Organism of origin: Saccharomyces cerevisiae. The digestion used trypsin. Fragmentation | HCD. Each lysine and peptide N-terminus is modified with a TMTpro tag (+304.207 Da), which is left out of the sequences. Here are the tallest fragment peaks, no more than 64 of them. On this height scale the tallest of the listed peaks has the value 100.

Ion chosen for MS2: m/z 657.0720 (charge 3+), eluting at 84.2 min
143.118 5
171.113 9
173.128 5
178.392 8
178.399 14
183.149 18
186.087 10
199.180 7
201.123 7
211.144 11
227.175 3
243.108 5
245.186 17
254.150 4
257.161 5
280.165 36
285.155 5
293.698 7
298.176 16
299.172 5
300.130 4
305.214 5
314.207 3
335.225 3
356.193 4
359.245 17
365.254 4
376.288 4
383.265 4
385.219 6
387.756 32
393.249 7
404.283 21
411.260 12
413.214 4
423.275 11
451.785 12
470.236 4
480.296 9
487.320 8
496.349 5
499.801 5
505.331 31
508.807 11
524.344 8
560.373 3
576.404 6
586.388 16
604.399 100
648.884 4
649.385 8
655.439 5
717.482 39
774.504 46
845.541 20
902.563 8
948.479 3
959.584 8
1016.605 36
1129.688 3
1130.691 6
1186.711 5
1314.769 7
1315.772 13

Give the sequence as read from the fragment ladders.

Precursor at m/z 657.0720 and 3+, hence neutral mass 1968.194 Da.

b series, read from the N-terminus, starting from a proton (1.007):
b1 404.283: +403.276 = V with the terminal +304.21
b2 505.331: +101.048 = T
b3 604.399: +99.068 = V
b4 717.482: +113.083 = L/I
b5 774.504: +57.022 = G
b6 845.541: +71.037 = A
b7 902.563: +57.022 = G
b8 959.584: +57.021 = G
b9 1016.605: +57.021 = G
b10 1129.688: +113.083 = L/I
b11 1186.711: +57.023 = G
b12 1314.769: +128.058 = Q
Taking water and the last b ion from MH+ leaves 636.42 = an unresolved gap

Reading, N- to C-terminus: VTVLGAGGGLGQ<gap 636.42> (unresolved stretches are given as masses). Read L as L or I.

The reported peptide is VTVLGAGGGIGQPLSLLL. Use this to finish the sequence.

636.42 Da is PLSLLL, whose residues add up to 636.421.
Its calculated mass is 1968.194 Da, and the precursor gives 1968.194.

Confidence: 99%
Peak annotations: 245.19 y2; 655.44 y6; 404.28 b1; 505.33 b2; 604.40 b3; 717.48 b4; 774.50 b5; 845.54 b6; 902.56 b7; 959.58 b8; 1016.61 b9; 1129.69 b10; 1186.71 b11; 1314.77 b12; 227.18 y2-H2O; 487.32 b2-H2O; 586.39 b3-H2O; 376.29 a1; 576.40 a3; 143.12 internal LG-CO; 171.11 internal LG; 173.13 internal TV-CO; 183.15 internal PL-CO; 186.09 internal GQ; 201.12 internal TV; 211.14 internal PL; 243.11 internal GAGG; 280.17 internal PLS-H2O; 285.16 internal GGGI; 298.18 internal PLS; 299.17 internal IGQ; 314.21 internal TVL; 356.19 internal GIGQ; 411.26 internal PLSL; 524.34 internal PLSLL; 305.21 intact tag